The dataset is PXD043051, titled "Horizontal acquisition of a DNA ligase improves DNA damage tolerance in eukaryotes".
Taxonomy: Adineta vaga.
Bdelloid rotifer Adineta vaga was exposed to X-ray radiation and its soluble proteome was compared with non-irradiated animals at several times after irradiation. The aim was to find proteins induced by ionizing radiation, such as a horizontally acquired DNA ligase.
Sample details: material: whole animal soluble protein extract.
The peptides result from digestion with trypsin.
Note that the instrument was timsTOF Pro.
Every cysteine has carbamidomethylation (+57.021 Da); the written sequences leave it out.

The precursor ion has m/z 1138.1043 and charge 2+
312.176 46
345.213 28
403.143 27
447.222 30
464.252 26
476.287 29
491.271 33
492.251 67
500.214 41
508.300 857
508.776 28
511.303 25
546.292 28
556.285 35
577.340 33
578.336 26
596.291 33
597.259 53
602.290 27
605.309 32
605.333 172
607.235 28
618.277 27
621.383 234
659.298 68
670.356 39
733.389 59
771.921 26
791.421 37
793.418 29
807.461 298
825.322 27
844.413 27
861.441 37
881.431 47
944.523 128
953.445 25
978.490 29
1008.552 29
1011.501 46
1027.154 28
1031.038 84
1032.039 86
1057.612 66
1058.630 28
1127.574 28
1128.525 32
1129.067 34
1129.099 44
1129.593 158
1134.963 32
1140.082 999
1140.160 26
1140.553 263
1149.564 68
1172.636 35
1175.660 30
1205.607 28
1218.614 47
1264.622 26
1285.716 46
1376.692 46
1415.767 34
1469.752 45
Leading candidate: TLYNIQQELDLHWIPVHR - 99%
Calculated mass: 2274.1909 Da; Mass error: +1.4 ppm; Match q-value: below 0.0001; Precursor neutral mass: 2274.194 Da
Interpreted peaks: 312.18 (y2 +HR), 508.30 (y4 +PV), 621.38 (y5 +I), 807.46 (y6 +W), 944.52 (y7 +H), 1057.61 (y8 +L), 1172.64 (y9 +D), 1285.72 (y10 +L), 771.92 (y12++ +QE), 1031.04 (y16++), 492.25 (b4), 605.33 (b5 +I), 733.39 (b6 +Q), 861.44 (b7 +Q), 1218.61 (b10 +ELD), 491.27 (y4-NH3), 844.41 (b7-NH3), 464.25 (a4), 577.34 (a5), 1129.10 (precursor-H2O++), 1129.59 (precursor-NH3++)